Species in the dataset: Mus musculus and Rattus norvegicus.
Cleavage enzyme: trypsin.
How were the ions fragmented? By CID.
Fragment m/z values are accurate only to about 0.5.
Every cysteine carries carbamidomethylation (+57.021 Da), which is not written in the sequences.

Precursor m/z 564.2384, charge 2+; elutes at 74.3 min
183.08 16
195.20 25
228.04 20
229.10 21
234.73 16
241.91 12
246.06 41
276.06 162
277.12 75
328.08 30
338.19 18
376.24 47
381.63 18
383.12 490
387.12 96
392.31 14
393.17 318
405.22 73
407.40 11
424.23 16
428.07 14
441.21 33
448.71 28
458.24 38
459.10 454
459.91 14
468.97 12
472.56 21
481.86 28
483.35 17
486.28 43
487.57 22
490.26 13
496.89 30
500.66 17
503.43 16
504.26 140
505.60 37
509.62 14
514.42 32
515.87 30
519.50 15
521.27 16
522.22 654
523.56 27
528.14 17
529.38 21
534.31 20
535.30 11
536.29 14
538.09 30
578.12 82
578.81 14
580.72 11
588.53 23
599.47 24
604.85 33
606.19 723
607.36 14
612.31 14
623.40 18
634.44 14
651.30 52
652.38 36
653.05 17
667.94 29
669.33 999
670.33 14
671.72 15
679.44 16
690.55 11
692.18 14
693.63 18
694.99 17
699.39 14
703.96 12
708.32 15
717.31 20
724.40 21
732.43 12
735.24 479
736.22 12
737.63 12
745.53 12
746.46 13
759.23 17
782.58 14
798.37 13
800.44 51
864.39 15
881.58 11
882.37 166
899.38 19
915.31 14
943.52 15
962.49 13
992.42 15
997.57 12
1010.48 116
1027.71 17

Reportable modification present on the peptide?
Yes, record cyclisation to pyroglutamate on the N-terminus.

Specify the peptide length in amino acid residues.
A total of 9 residues.

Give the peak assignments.
y2 +QV = 246.06 | y3 +F = 393.17 | y4 +E = 522.22 | y5 +F = 669.33 | y6 +M = 800.44 | b3 +(pyro)-QTD = 328.08 | b4 +M = 459.10 | b5 +F = 606.19 | b6 +E = 735.24 | b7 +F = 882.37 | b8 +Q = 1010.48 | y2-NH3 = 229.10 | y3-NH3 = 376.24 | y4-H2O = 504.26 | y5-H2O = 651.30 | b2-H2O = 195.20 | b4-H2O = 441.21 | b6-H2O = 717.31 | a5 = 578.12 | b4 iso1 = 459.91 | b5 iso1 = 607.36 | y5 iso1 = 670.33 | b6 iso1 = 736.22

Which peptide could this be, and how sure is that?
(pyro)-QTDMFEFQV
Confidence: 99%

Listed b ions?
b3, b4, b5, b6, b7 and b8.

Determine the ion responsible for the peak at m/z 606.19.
The signal at m/z 606.19 corresponds to b5, namely the first 5 residues (QTDMF), charge 1+.

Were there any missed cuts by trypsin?
There are none.